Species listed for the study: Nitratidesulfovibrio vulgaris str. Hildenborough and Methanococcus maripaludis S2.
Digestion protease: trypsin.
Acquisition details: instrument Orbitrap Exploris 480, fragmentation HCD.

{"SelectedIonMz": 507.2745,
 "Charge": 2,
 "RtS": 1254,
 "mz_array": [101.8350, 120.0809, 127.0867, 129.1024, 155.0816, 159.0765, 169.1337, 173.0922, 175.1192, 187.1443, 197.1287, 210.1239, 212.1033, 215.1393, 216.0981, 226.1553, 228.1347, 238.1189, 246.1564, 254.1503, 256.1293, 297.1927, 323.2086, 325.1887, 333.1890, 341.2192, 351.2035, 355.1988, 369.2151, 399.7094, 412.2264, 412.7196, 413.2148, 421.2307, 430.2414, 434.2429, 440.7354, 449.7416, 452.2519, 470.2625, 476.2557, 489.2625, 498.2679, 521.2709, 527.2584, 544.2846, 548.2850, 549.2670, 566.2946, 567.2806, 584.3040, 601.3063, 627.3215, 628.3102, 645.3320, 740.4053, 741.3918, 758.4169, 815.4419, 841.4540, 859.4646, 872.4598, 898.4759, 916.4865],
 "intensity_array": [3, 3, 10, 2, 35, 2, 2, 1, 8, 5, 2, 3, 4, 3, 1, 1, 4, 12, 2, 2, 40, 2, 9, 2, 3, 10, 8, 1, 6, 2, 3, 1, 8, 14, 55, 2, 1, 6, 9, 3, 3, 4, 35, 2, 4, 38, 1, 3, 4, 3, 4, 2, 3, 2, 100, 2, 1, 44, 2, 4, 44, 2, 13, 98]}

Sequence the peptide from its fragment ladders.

The precursor at m/z 507.2745, charge 2+, has a neutral mass of 1012.534 Da.

Take water plus a proton (19.018) as the start and read the y series from the C-terminus:
y1 175.1192: +156.1014 = R
y2 246.1564: +71.0372 = A
y3 333.1890: +87.0326 = S
y4 430.2414: +97.0524 = P
y5 544.2846: +114.0432 = N
y6 645.3320: +101.0474 = T
y7 758.4169: +113.0849 = L/I
y8 859.4646: +101.0477 = T
y9 916.4865: +57.0219 = G
From the end of the y ladder to the whole peptide (MH+): 97.06 = P

Take a proton (1.007) as the start and read the b series from the N-terminus:
b2 155.0816: +154.0743 = possibly G + P (order not shown)
b3 256.1293: +101.0477 = T
b4 369.2151: +113.0858 = L/I
b5 470.2625: +101.0474 = T
b6 584.3040: +114.0415 = N

The matching peptide is PGTLTNPSAR; 1012.530 Da is its calculated mass. Telling L from I takes more than these masses.

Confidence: secure
Identified fragments: y1 175.1192, y2 246.1564, y3 333.1890, y4 430.2414, y5 544.2846, y6 645.3320, y7 758.4169, y8 859.4646, y9 916.4865, b2 155.0816, b3 256.1293, b4 369.2151, b5 470.2625, b6 584.3040, y4-18 412.2264, y4-17 413.2148, y5-17 527.2584, y6-18 627.3215, y6-17 628.3102, y7-18 740.4053, y7-17 741.3918, y8-18 841.4540, y8-18(2+) 421.2307, y9-18 898.4759, y9-18(2+) 449.7416, b3-18 238.1189, b4-18 351.2035, b5-18 452.2519, b6-18 566.2946, b6-17 567.2806, a2 127.0867, a3 228.1347, a4 341.2192, precursor-18(2+) 498.2679, int GT 159.0765, int TL-28 187.1443, int TL-18 197.1287, int NP 212.1033, int TL 215.1393, int TN 216.0981